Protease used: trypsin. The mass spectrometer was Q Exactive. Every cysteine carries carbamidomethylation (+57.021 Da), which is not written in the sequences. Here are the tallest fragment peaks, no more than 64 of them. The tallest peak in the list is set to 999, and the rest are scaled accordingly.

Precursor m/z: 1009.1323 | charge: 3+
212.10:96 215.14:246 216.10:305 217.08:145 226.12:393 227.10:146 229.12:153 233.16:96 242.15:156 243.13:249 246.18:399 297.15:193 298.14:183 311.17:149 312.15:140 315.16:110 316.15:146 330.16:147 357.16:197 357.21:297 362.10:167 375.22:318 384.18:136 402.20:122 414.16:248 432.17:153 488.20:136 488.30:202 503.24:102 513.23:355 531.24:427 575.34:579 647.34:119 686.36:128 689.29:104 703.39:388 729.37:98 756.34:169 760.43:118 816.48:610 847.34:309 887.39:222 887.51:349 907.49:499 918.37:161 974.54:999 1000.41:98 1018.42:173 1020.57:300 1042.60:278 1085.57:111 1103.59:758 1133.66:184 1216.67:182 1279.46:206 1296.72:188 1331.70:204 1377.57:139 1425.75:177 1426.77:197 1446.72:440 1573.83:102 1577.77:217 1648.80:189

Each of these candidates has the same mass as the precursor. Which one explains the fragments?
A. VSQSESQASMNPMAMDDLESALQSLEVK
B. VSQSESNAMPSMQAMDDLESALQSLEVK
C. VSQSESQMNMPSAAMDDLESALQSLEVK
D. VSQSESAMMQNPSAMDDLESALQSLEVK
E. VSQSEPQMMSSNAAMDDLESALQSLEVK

Best fit: E

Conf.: 0.99
Peak assignments:
- y9, 974.54
- y10, 1103.59
- y7, 816.48
- y5, 575.34
- y13, 1446.72
- b5, 531.24
- y2, 246.18
- int. PQ, 226.12
- y6, 703.39
- b5-H2O, 513.23
- y8, 887.51
- y3, 375.22
- int. SQ, 216.10
- y3-H2O, 357.21
- int. LE, 243.13
- int. LE-CO, 215.14
- b8, 887.39
- y14, 1577.77
- y12, 1331.70
- y4, 488.30
- int. PQM, 357.16
- b3-H2O, 297.15
- y15, 1648.80
- b3-NH3, 298.14
- y11, 1216.67
- b9, 1018.42
- b7, 756.34
- int. MDD, 362.10
- int. LQ, 242.15
- int. SQSE, 432.17
- int. DL, 229.12
- int. LES, 330.16
- int. EP, 227.10
- int. SE, 217.08
- int. LES-H2O, 312.15
- b13, 1377.57
- b4-H2O, 384.18
- int. PQMM, 488.20
- y6-NH3, 686.36
- b4, 402.20
- y10-H2O, 1085.57
- b3, 315.16
- a5, 503.24
- b9-H2O, 1000.41